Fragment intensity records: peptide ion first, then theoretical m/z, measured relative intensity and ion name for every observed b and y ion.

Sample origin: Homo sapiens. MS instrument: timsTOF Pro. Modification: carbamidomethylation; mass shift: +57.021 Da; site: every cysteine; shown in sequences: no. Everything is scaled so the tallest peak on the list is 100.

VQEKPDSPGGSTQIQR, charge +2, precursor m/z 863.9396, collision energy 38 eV
ion 228.134: 65 "b2"
ion 303.178: 26 "y2"
ion 357.177: 79 "b3"
ion 416.262: 95 "y3"
ion 485.272: 65 "b4"
ion 544.320: 12 "y4"
ion 582.325: 54 "b5"
ion 697.352: 34 "b6"
ion 732.400: 27 "y6"
ion 784.384: 62 "b7"
ion 846.443: 24 "y8"
ion 943.496: 27 "y9"
ion 995.479: 68 "b10"
ion 1030.528: 13 "y10"
ion 1082.511: 29 "b11"
ion 1145.555: 12 "y11"
ion 1242.607: 100 "y12"
ion 1499.745: 60 "y14"
ion 1552.760: 35 "b15"

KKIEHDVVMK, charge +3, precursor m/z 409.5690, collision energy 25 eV
ion 278.153: 42 "y2"
ion 318.695: 21 "b5(2+)"
ion 364.692: 30 "y6(2+)"
ion 370.281: 40 "b3"
ion 376.208: 55 "b6(2+)"
ion 377.222: 16 "y3"
ion 425.743: 100 "b7(2+)"
ion 475.277: 65 "b8(2+)"
ion 476.290: 80 "y4"
ion 485.755: 50 "y8(2+)"
ion 540.797: 30 "b9(2+)"
ion 549.802: 26 "y9(2+)"
ion 591.317: 9 "y5"
ion 636.383: 7 "b5"
ion 728.376: 49 "y6"
ion 751.410: 41 "b6"
ion 850.478: 18 "b7"
ion 857.419: 35 "y7"
ion 949.547: 18 "b8"
ion 970.503: 41 "y8"

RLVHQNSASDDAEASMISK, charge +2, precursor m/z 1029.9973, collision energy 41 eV
ion 234.145: 80 "y2"
ion 369.261: 46 "b3"
ion 478.269: 51 "y4"
ion 565.301: 100 "y5"
ion 636.339: 20 "y6"
ion 836.418: 17 "y8"
ion 951.445: 100 "y9"
ion 1223.576: 17 "b11"